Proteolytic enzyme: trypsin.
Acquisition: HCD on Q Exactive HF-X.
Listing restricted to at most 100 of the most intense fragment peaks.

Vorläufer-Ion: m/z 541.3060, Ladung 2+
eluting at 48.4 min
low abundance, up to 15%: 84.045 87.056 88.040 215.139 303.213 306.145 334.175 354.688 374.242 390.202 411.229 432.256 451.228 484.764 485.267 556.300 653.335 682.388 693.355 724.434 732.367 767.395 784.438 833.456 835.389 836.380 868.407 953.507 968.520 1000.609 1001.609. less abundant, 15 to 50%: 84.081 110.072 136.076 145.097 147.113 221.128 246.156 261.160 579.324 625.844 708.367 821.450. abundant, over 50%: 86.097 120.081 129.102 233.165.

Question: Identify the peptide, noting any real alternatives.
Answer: LFLEFERK 0.99

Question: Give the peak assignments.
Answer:
- 84.045: imm(E-H2O)
- 84.081: imm(K-NH3)
- 86.097: imm(L/I)
- 120.081: imm(F)
- 129.102: y1-H2O
- 147.113: y1
- 233.165: a2
- 261.160: b2
- 303.213: y2
- 354.688: y5²⁺
- 374.242: b3
- 390.202: int. FLE
- 411.229: y6²⁺
- 432.256: y3
- 484.764: y7²⁺
- 485.267: y7²⁺ M+1
- 579.324: y4
- 708.367: y5
- 821.450: y6
- 968.520: y7

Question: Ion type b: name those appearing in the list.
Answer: b2 and b3.